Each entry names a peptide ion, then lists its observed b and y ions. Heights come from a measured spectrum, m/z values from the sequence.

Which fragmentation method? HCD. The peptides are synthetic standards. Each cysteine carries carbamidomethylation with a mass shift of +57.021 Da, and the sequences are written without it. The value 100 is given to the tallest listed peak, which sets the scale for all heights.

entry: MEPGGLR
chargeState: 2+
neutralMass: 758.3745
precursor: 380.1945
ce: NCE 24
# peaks
628.341 (4)(y6) 499.299 (100)(y5) 402.246 (11)(y4) 345.224 (3)(y3) 261.090 (27)(b2) 250.153 (81)(y5²⁺) 175.119 (2)(y1)

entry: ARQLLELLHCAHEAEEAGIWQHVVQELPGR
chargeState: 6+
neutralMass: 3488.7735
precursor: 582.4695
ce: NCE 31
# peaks
1228.611 (3)(b21²⁺) 1071.542 (8)(b19²⁺) 1015.000 (16)(b18²⁺) 986.489 (3)(b17²⁺) 950.970 (5)(b16²⁺) 937.583 (3)(b8) 931.141 (6)(b24³⁺) 898.119 (6)(b23³⁺) 886.449 (7)(b15²⁺) 865.096 (7)(b22³⁺)
824.499 (3)(b7) 821.928 (6)(b14²⁺) 819.409 (3)(b21³⁺) 798.447 (3)(y7) 786.409 (6)(b13²⁺) 759.912 (3)(y13²⁺) 721.888 (6)(b12²⁺) 711.415 (6)(b6) 677.002 (19)(b18³⁺) 674.860 (5)(y11²⁺)
657.995 (13)(b17³⁺) 640.331 (3)(y17³⁺) 634.316 (22)(b16³⁺) 617.840 (5)(b10²⁺) 591.302 (15)(b15³⁺) 571.320 (4)(y5) 548.288 (10)(b14³⁺) 537.825 (3)(b9²⁺) 524.609 (8)(b13³⁺) 450.242 (5)(y11³⁺)
442.277 (5)(y4) 356.204 (3)(b3) 329.193 (100)(y3) 232.140 (9)(y2) 175.119 (24)(y1) 165.100 (13)(y3²⁺)

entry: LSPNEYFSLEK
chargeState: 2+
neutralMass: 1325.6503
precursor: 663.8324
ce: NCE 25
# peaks
1213.573 (1)(y10) 1126.542 (11)(y9) 1029.489 (5)(y8) 915.446 (4)(y7) 786.403 (4)(y6) 623.340 (3)(y5) 607.290 (7)(y10²⁺) 563.774 (100)(y9²⁺) 476.271 (2)(y4) 201.123 (4)(b2)